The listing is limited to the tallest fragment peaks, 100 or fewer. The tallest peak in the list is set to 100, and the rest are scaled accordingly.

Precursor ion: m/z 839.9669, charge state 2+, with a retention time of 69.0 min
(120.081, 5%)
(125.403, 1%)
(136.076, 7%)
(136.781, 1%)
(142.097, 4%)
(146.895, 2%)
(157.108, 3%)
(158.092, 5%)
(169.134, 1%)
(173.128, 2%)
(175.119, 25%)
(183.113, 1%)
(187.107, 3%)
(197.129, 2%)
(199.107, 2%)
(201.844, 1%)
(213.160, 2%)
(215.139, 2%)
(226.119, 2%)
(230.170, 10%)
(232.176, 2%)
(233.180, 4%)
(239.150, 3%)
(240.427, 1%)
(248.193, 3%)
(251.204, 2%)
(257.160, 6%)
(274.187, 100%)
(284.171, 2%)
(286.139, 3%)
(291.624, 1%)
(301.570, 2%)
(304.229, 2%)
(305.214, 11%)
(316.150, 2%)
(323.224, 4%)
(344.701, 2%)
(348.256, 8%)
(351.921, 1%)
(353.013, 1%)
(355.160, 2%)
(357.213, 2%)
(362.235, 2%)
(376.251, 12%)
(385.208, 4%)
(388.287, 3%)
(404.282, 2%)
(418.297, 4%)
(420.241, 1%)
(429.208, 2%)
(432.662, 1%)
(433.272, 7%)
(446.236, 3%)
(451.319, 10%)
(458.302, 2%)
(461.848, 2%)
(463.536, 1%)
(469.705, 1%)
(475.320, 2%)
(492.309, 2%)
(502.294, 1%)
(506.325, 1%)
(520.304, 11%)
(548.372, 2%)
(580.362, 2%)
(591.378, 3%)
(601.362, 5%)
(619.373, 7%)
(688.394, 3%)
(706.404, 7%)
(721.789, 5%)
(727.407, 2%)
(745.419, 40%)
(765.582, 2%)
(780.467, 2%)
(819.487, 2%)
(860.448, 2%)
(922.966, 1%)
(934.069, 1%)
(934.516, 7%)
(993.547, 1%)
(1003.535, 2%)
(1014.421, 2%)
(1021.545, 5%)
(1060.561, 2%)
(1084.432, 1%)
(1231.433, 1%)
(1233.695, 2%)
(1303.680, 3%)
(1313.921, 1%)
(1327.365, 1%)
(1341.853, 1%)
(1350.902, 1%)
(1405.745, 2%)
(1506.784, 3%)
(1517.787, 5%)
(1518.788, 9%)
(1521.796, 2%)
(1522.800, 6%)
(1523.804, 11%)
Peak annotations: 157.108 = y1-H2O, 158.092 = y1-NH3, 175.119 = y1, 187.107 = int. SV, 213.160 = int. VL, 257.160 = y2-NH3, 274.187 = y2, 286.139 = int. LGD, 305.214 = cleaved tag, 316.150 = int. SLD, 348.256 = a1, 357.213 = int. SVLG, 376.251 = b1, 385.208 = int. VLGD, 429.208 = y4-NH3, 433.272 = b2, 446.236 = y4, 492.309 = a3, 502.294 = b3-H2O, 520.304 = b3, 591.378 = a4, 601.362 = b4-H2O, 619.373 = b4, 688.394 = b5-H2O, 706.404 = b5, 727.407 = y7-H2O, 745.419 = y7, 819.487 = b6, 860.448 = y8, 934.516 = b7, 993.547 = a8, 1003.535 = b8-H2O, 1021.545 = b8, 1060.561 = y10, 1233.695 = b10, 1303.680 = y13, 1405.745 = b12
Best hit: [+304.2071]-AGSVSLDSVLGDVR
ID confidence: very high
Monoisotopic mass: 1677.9222 Da
Mass error: -1.8 ppm
Share of listed intensity explained: 64%
Bond coverage: 11 of 13
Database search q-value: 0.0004
Protein: Formin-like 1 (Fmnl1, A0A8I5ZYX6)
Position in protein: 909-922
Taxon: Rattus norvegicus
Measured neutral mass: 1677.919 Da
Stretches of unproven order: V9-L10, G11-D12

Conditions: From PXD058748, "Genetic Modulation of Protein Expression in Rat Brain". The material is from Rattus norvegicus. Conditions of this sample: material: whole brain. Protease used: trypsin. Data were collected with HCD fragmentation on Orbitrap Fusion.